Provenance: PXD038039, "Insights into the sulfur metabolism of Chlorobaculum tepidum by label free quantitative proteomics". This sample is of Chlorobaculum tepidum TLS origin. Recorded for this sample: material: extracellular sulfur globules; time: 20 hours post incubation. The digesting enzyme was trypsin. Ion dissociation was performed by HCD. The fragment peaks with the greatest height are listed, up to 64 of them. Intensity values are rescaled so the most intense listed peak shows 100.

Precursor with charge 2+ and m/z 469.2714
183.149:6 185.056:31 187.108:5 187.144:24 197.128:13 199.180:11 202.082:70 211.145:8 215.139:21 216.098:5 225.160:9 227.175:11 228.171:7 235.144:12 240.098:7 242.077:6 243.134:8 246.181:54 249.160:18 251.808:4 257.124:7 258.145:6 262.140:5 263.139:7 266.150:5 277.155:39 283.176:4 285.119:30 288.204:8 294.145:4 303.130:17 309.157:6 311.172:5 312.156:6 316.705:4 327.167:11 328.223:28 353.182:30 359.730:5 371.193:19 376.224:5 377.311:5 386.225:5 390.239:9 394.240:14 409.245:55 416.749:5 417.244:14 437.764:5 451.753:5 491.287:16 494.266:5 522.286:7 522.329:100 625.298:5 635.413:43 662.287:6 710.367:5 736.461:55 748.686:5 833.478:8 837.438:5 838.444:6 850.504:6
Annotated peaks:
522.329	y4+
202.082	b2+
409.245	y3+
736.461	y6+
246.181	y2+
635.413	y5+
277.155	internal LY
185.056	b2-NH3+
285.119	b3-H2O+
328.223	internal TIL
187.144	internal TI-CO
215.139	internal TI
249.160	internal LY-CO
303.130	b3+
491.287	internal TILY
417.244	y7-NH3++
197.128	internal TI-H2O
235.144	internal YV-CO
227.175	internal IL
199.180	internal IL-CO
390.239	internal ILY
833.478	y7-NH3+
228.171	y2-H2O+
263.139	internal YV
850.504	y7+
376.224	internal LYV
216.098	internal NT
416.749	y7-H2O++
359.730	y6-H2O++
Leading candidate: SNTILYVK
Conf.: very strong, 99%
Modifications: none; Molecular formula: C43H72N10O13; Monoisotopic mass: 936.5280 Da; Error: +0.2 ppm; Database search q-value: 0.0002; Protein match: Bifunctional purine biosynthesis protein PurH (purH, Q8KFK6); Organism: Chlorobaculum tepidum; Measured neutral mass: 936.528 Da